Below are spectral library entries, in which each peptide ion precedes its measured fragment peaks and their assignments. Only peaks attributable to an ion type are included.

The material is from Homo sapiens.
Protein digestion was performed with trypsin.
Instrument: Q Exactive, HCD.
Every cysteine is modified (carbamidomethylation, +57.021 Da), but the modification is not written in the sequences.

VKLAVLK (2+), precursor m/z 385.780
> Mz 211.144 Int 6 b2-NH3
> Mz 228.171 Int 14 b2
> Mz 242.186 Int 13 y2-H2O
> Mz 243.168 Int 2 y2-NH3
> Mz 260.197 Int 73 y2
> Mz 284.197 Int 67 int LAV
> Mz 313.223 Int 5 int KLA
> Mz 323.244 Int 4 b3-H2O
> Mz 324.227 Int 3 b3-NH3
> Mz 327.732 Int 13 y6-NH3^2+
> Mz 336.244 Int 12 y6^2+
> Mz 341.255 Int 7 b3
> Mz 359.265 Int 22 y3
> Mz 395.265 Int 8 b4-NH3
> Mz 397.279 Int 7 int LAVL
> Mz 412.293 Int 17 b4
> Mz 430.302 Int 38 y4
> Mz 511.356 Int 4 b5
> Mz 543.386 Int 100 y5
> Mz 671.480 Int 36 y6
Chance of being right: 0.99

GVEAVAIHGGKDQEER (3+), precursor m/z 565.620
> Mz 183.077 Int 6 int EA-H2O
> Mz 186.123 Int 2 int GK
> Mz 195.088 Int 11 int HG
> Mz 201.087 Int 16 int EA
> Mz 201.124 Int 3 int VE-CO
> Mz 223.156 Int 3 int IH-CO
> Mz 229.119 Int 1 int VE
> Mz 242.150 Int 12 int AVA
> Mz 251.150 Int 8 int IH
> Mz 252.109 Int 3 int HGG
> Mz 258.110 Int 2 int QE
> Mz 282.145 Int 15 int VEA-H2O
> Mz 286.140 Int 11 b3
> Mz 287.136 Int 2 y2-NH3
> Mz 300.156 Int 17 int VEA
> Mz 304.161 Int 27 y2
> Mz 308.173 Int 2 int IHG
> Mz 322.188 Int 8 int AIH
> Mz 357.177 Int 4 b4
> Mz 371.193 Int 11 int EAVA
> Mz 379.211 Int 2 int AIHG
> Mz 380.206 Int 5 int HGGK
> Mz 431.208 Int 1 y7^2+
> Mz 433.205 Int 3 y3
> Mz 459.722 Int 6 y8^2+
> Mz 519.246 Int 4 y9-H2O^2+
> Mz 519.741 Int 6 y9-NH3^2+
> Mz 528.248 Int 68 y9^2+
> Mz 543.256 Int 2 y4-H2O
> Mz 544.242 Int 4 y4-NH3
> Mz 561.265 Int 31 y4
> Mz 584.794 Int 5 y10^2+
> Mz 585.292 Int 6 y10^2+ iso1
> Mz 620.307 Int 12 y11^2+
> Mz 669.842 Int 8 y12^2+
> Mz 676.290 Int 14 y5
> Mz 705.364 Int 6 y13^2+
> Mz 760.877 Int 4 b15^2+
> Mz 769.884 Int 6 y14^2+
> Mz 770.388 Int 8 y14^2+ iso1
> Mz 804.392 Int 6 y6
> Mz 844.388 Int 2 y7-NH3
> Mz 861.407 Int 20 y7
> Mz 900.425 Int 2 y8-H2O
> Mz 901.397 Int 8 y8-NH3
> Mz 918.430 Int 100 y8
> Mz 1038.464 Int 5 y9-NH3
> Mz 1055.486 Int 58 y9
> Mz 1168.568 Int 9 y10
> Mz 1239.609 Int 9 y11
Chance of being right: 0.99

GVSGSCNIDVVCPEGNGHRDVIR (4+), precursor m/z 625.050
> Mz 185.165 Int 5 int VI-CO
> Mz 187.107 Int 8 int VS
> Mz 200.139 Int 7 int NI-CO
> Mz 213.160 Int 6 int VI
> Mz 215.103 Int 8 int DV
> Mz 226.120 Int 19 b3-H2O
> Mz 228.134 Int 7 int NI
> Mz 244.129 Int 5 b3
> Mz 260.107 Int 5 int VC
> Mz 275.081 Int 11 int CN
> Mz 288.203 Int 5 y2
> Mz 343.162 Int 6 int NID
> Mz 370.173 Int 6 b5-H2O
> Mz 387.136 Int 8 int CPE
> Mz 387.273 Int 47 y3
> Mz 389.720 Int 5 y6-NH3^2+
> Mz 417.218 Int 14 y11^3+
> Mz 470.563 Int 10 y12^3+
> Mz 475.252 Int 6 y8-NH3^2+
> Mz 502.305 Int 16 y4
> Mz 503.195 Int 11 int CNID
> Mz 503.763 Int 8 y9-NH3^2+
> Mz 512.278 Int 61 y9^2+
> Mz 568.290 Int 8 y10-NH3^2+
> Mz 576.801 Int 22 y10^2+
> Mz 616.327 Int 24 y11-H2O^2+
> Mz 616.814 Int 29 y11-NH3^2+
> Mz 662.253 Int 5 b7
> Mz 696.337 Int 7 y12-H2O^2+
> Mz 696.830 Int 15 y12-NH3^2+
> Mz 697.330 Int 15 y12-NH3^2+ iso1
> Mz 705.341 Int 100 y12^2+
> Mz 754.874 Int 42 y13^2+
> Mz 758.318 Int 7 b8-NH3
> Mz 775.349 Int 10 b8
> Mz 804.411 Int 27 y14^2+
> Mz 835.452 Int 7 y7-NH3
> Mz 861.924 Int 40 y15^2+
> Mz 890.364 Int 17 b9
> Mz 918.455 Int 11 y16^2+
> Mz 972.419 Int 6 b10-NH3
> Mz 989.439 Int 13 b10
> Mz 1006.511 Int 13 y9-NH3
> Mz 1118.529 Int 6 y20-H2O^2+
> Mz 1232.609 Int 13 y11-NH3
Chance of being right: 0.99

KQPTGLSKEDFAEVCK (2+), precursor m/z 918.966
> Mz 226.119 Int 8 int QP
> Mz 239.150 Int 45 b2-H2O
> Mz 240.135 Int 43 b2-NH3
> Mz 256.129 Int 22 int PTG
> Mz 257.161 Int 28 b2
> Mz 290.118 Int 14 y2-NH3
> Mz 307.143 Int 100 y2
> Mz 369.216 Int 21 int PTGL
> Mz 406.212 Int 22 y3
> Mz 535.256 Int 18 y4
> Mz 584.346 Int 19 int PTGLSK
> Mz 606.294 Int 13 y5
> Mz 753.362 Int 22 y6
> Mz 790.888 Int 43 y14^2+
> Mz 846.406 Int 16 y15-NH3^2+
> Mz 868.383 Int 13 y7
> Mz 979.420 Int 16 y8-H2O
> Mz 997.427 Int 27 y8
> Mz 1125.533 Int 18 y9
> Mz 1212.568 Int 29 y10
> Mz 1382.643 Int 16 y12
> Mz 1530.766 Int 16 b14
> Mz 1580.777 Int 51 y14
Chance of being right: 0.99